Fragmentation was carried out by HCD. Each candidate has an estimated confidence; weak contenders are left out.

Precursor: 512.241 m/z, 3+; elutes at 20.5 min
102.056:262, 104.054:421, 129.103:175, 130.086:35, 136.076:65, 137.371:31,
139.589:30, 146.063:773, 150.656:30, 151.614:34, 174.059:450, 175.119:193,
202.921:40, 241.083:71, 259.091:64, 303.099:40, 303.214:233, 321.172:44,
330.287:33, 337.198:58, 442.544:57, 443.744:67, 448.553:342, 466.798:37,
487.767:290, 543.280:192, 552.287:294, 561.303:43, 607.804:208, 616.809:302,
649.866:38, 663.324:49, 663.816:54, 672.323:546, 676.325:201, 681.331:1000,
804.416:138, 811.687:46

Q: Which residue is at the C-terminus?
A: Arginine, i.e. R.

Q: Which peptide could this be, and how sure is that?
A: [Acetyl]-MEEEGLKDEEKR
Assignment confidence: 99%

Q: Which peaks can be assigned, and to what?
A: 102.056 Imm-E | 104.054 Imm-M | 146.063 a1 | 174.059 b1 | 175.119 y1 | 241.083 int. EE-H2O | 259.091 int. EE | 303.099 b2 | 303.214 y2 | 487.767 y8++ | 552.287 y9++ | 561.303 y4 | 607.804 y10-H2O++ | 616.809 y10++ | 672.323 y11-H2O++ | 676.325 y5 | 681.331 y11++ | 804.416 y6